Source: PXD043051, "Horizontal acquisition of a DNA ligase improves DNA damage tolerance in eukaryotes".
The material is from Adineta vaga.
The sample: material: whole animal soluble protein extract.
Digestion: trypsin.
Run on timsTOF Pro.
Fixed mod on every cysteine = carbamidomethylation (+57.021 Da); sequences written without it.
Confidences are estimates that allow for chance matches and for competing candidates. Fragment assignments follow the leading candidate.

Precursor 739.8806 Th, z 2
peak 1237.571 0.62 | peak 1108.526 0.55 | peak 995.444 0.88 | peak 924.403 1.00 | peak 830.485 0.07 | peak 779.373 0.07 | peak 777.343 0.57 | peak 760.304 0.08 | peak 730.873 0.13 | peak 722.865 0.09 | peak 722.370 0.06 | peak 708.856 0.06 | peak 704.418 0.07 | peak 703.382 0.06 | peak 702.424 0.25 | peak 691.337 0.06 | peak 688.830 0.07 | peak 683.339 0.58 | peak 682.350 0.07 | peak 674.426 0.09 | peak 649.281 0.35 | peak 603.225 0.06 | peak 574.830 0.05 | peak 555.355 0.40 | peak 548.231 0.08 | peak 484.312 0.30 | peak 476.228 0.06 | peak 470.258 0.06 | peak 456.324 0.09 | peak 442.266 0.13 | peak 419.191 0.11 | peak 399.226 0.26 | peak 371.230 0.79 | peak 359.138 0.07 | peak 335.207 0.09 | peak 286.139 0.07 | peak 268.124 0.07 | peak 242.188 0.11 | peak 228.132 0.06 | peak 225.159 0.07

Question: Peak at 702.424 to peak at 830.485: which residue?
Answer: It works out to 128.061, which fits glutamine (Q) (residue mass 128.059).

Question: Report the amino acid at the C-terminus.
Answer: R, arginine.

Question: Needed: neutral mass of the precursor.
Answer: In daltons, 1477.747, from (m/z − 1.00728) × 2.

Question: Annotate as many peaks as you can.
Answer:
ion	m/z
y3+ +EDR	419.191
y4+ +E	548.231
y5+ +T	649.281
y6+ +Q	777.343
y7+ +F	924.403
y8+ +A	995.444
y9+ +L	1108.526
y10+ +E	1237.571
y11++ +K	683.339
b2+ +LK	242.188
b3+ +E	371.230
b4+ +L	484.312
b5+ +A	555.355
b6+ +F	702.424
b7+ +Q	830.485
y6-NH3+	760.304
b2-NH3+	225.159
a6+	674.426
p-H2O++	730.873
int(KELA)	442.266

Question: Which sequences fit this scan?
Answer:
1) LKELAFQTEEDR (99%)

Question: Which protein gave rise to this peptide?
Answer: Myosin heavy chain (EDS130_LOCUS17796, A0A814KYG7, Adineta ricciae), residues 2197 to 2208 (not unique: other genes encoding it, 22).

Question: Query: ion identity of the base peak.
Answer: The peak at m/z 924.403 is assigned to y7+, which represents the last 7 residues (FQTEEDR), charge 1+.